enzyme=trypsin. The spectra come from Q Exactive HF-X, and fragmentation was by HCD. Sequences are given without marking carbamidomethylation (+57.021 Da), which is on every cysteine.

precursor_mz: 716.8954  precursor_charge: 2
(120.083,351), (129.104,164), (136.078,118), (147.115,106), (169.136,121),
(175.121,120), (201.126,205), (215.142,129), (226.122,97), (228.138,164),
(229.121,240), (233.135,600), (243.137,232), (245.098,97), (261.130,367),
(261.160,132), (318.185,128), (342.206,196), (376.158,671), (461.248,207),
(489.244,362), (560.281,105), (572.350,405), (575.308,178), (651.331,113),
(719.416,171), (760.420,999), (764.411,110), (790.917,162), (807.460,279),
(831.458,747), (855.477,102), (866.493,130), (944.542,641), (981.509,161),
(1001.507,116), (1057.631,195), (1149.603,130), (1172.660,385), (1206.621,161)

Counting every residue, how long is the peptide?
It has 13 residues.

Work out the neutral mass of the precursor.
1431.776 Da. Working: subtract the proton mass 1.00728 from the m/z, then multiply by 2.

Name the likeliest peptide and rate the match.
* M[+15.9949]IDILAPVGFGQR | almost certain, 99%

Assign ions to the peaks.
120.083 immonium F | 175.121 y(1) | 201.126 int. ID-28 | 229.121 int. ID | 233.135 a(2) | 261.130 b(2) | 342.206 int. IDI | 376.158 b(3) | 461.248 a(4) | 489.244 b(4) | 760.420 y(7) | 831.458 y(8) | 944.542 y(9) | 1057.631 y(10) | 1172.660 y(11)

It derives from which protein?
Transcription termination factor Rho (rho, A0AAW9JQD7, Carnobacterium maltaromaticum), residues 161 to 173.

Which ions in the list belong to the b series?
b2, b3 and b4.